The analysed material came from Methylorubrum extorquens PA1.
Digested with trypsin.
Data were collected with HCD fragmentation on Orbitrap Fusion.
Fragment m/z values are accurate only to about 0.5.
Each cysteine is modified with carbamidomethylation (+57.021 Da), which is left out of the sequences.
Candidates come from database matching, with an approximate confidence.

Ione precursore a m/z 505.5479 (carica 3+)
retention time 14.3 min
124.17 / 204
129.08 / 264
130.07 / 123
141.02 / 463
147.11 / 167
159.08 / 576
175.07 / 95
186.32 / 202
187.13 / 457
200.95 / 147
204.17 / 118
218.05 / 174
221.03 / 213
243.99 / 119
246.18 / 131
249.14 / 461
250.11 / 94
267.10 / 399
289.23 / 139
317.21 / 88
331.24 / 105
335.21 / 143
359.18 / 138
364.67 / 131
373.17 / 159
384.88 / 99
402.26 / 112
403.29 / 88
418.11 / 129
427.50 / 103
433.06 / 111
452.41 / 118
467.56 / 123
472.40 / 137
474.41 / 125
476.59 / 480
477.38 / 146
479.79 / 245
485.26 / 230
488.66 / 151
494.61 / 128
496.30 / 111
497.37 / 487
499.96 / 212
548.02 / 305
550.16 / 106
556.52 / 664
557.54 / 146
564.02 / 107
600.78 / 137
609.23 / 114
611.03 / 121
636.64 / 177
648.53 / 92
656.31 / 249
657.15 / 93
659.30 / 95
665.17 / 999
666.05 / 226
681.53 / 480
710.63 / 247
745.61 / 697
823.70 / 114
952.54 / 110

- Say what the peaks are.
  y1	147.11
y2	204.17
y3	335.21
y4	472.40
y5	609.23
y9^2	476.59
y10^2	556.52
y11^2	636.64
y12^2	665.17
b2	187.13
b3	243.99
b5	564.02
y3-H2O	317.21
a2	159.08

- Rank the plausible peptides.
  GEGCCGALTHHMGK, 0.99

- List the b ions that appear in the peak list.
  b2, b3 and b5.